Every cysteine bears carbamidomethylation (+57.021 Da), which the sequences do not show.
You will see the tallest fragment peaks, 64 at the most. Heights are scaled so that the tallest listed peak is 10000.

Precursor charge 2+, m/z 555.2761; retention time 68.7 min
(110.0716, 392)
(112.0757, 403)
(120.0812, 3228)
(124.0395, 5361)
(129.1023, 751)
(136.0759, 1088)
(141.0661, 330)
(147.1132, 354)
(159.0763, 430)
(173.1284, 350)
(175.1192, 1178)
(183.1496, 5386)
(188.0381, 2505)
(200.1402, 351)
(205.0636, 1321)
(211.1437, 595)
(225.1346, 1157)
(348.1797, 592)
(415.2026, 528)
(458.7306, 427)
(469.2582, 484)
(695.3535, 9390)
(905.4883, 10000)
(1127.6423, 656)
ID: GM(+15.99)PIPEFFR (confidence 98%)
Modifications: oxidation on M2; Formula: C52H76N12O13S; Calculated monoisotopic mass: 1108.5376 Da; Cleavages seen: 4 of 8; Order not shown by the fragments: G1-M2, P3-I4, P5-E6
Peak labels:
905.4883 → y7
695.3535 → y5
183.1496 → internal-PI-CO
120.0812 → F immonium
205.0636 → b2
175.1192 → y1
211.1437 → internal-PI
348.1797 → y5^2
415.2026 → b4
469.2582 → y3
141.0661 → b2-CH4SO

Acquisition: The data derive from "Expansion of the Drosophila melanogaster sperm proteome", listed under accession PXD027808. Sample from Drosophila melanogaster. Experimental condition: strain: w1118; material: sperm from seminal vesicles; time: 7 days old; medium: cornmeal medium. Digestion protease: trypsin. Spectra were acquired on Q Exactive.